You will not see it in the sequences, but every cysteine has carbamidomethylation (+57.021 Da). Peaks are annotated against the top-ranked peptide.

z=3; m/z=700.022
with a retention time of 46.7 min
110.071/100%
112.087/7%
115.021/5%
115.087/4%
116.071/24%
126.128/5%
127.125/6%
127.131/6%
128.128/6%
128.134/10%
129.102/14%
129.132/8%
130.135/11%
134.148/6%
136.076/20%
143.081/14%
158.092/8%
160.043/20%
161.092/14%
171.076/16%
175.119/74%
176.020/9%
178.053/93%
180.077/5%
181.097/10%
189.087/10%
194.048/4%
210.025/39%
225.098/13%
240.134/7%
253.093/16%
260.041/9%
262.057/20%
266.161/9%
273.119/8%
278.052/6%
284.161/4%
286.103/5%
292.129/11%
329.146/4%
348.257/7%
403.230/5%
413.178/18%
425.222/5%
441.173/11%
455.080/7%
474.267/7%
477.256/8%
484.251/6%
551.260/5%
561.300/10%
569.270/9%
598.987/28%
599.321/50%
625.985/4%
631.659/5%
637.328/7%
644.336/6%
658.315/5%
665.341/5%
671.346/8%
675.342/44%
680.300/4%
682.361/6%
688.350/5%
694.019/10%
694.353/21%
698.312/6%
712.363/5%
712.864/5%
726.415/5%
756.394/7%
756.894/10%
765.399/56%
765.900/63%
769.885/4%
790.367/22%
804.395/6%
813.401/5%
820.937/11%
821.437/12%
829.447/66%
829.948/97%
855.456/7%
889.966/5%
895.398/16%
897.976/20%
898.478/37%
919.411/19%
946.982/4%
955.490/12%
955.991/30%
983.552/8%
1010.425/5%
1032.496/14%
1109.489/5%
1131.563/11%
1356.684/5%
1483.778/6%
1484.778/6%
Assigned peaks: y1 = 175.119 | y3 = 403.230 | y4 = 474.267 | y5 = 561.300 | y6 = 675.342 | y7 = 790.367 | y8 = 919.411 | y9 = 1032.496 | y10 = 1131.563 | y11^2+ = 644.336 | y13^2+ = 765.399 | y14^2+ = 829.447 | y15^2+ = 897.976 | y15^3+ = 598.987 | y16^2+ = 955.490 | y16^3+ = 637.328 | b2 = 189.087 | b4 = 441.173 | b5 = 569.270 | b6 = 698.312 | b8^2+ = 484.251 | b12^2+ = 712.363 | y1-17 = 158.092 | y2-17 = 273.119 | y6-17 = 658.315 | y13-18^2+ = 756.394 | y14-17^2+ = 820.937 | y16-17^2+ = 946.982 | b2-18 = 171.076 | b3-18 = 286.103 | b5-18 = 551.260 | b6-18 = 680.300 | a2 = 161.092 | a4 = 413.178 | precursor-18^3+ = 694.019 | precursor-17^3+ = 694.353 | internal-DH-28 = 225.098 | internal-DH = 253.093 | internal-HK = 266.161 | imm H = 110.071 | imm R-17 = 112.087 | y15^3+ iso1 = 599.321 | b12^2+ iso1 = 712.864 | y13-18^2+ iso1 = 756.894 | y13^2+ iso1 = 765.900 | y14-17^2+ iso1 = 821.437 | y14^2+ iso1 = 829.948 | y15^2+ iso1 = 898.478
Sequence: STDHKELRVLEDNSALDR
Probability correct: 0.99
Other candidates: -
Cleavages seen: 15 of 17
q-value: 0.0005
Taxon: Mus musculus
Precursor neutral mass: 2097.044 Da

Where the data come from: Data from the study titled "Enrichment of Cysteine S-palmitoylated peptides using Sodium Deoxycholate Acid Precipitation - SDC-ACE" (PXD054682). Species in the dataset: Acyrthosiphon pisum and Mus musculus. Conditions of this sample: material: tissue membrane protein fraction (pooled TMT mix of six tissues); tmt channels: kidney, heart, brain, liver, brown adipose tissue, white adipose tissue (2 replicates each), tissue mixture; extract: SDC-ACE enriched de-palmitoylated peptides; method: TMTpro labelling, high pH RP fractionation, Orbitrap Exploris 480, HCD; fraction: high pH fraction 03. The peptides result from digestion with trypsin. Fragmentation by HCD.